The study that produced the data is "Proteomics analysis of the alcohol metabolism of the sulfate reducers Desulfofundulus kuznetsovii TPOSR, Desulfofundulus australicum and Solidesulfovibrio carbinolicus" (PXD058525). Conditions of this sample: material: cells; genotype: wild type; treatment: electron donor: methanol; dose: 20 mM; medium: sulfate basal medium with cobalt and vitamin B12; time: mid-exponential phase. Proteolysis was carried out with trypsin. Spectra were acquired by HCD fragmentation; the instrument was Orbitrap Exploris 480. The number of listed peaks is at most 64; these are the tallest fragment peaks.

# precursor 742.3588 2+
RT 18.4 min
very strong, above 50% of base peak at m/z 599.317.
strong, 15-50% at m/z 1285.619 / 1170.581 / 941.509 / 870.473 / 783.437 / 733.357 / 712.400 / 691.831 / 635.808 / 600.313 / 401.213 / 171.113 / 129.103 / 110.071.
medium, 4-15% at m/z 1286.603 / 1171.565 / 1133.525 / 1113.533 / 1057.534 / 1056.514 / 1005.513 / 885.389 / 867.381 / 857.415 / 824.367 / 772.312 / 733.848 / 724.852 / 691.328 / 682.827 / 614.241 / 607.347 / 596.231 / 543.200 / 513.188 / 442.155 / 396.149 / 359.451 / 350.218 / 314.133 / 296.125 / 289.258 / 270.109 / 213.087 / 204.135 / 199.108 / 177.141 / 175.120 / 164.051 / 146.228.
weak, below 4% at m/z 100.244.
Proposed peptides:
1. TPDGGDASALPTPER, probability 0.99
Mods: none
Chemical formula: C61H98N18O25
Monoisotopic mass: 1482.6951 Da
Precursor mass error: +5.4 ppm
Intensity explained: 70%
Backbone bonds with an ion: 12 of 14
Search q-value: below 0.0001
Peak annotations:
* 171.113 = a(2)
* 175.120 = y(1)
* 199.108 = b(2)
* 213.087 = int(PD)
* 270.109 = int(PDG)
* 296.125 = b(3)-H2O
* 314.133 = b(3)
* 401.213 = y(3)
* 442.155 = int(PDGGD)
* 543.200 = b(6)
* 596.231 = b(7)-H2O
* 599.317 = y(5)
* 614.241 = b(7)
* 682.827 = y(14)-H2O 2+
* 691.831 = y(14) 2+
* 712.400 = y(6)
* 733.357 = p-H2O 2+
* 733.848 = p-NH3 2+
* 772.312 = b(9)
* 783.437 = y(7)
* 867.381 = b(10)-H2O
* 870.473 = y(8)
* 885.389 = b(10)
* 941.509 = y(9)
* 1056.514 = y(10)
* 1113.533 = y(11)
* 1170.581 = y(12)
* 1285.619 = y(13)